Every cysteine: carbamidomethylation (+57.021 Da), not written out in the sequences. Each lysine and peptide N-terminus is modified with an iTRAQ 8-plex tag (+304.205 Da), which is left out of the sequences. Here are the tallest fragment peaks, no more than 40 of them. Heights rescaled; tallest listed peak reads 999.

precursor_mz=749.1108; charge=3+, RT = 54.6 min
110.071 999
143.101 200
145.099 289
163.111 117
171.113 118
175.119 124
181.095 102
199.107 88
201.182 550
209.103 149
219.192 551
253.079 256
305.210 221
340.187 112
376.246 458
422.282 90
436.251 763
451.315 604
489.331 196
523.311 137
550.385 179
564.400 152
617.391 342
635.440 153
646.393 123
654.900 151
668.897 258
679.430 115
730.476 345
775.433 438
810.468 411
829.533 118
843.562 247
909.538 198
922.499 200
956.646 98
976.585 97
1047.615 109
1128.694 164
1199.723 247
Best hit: no confident match

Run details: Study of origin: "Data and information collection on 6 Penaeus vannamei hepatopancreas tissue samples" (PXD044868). The sample analysed here came from Penaeus vannamei. Enzymatic digestion was performed using trypsin. These spectra were measured on Q Exactive HF.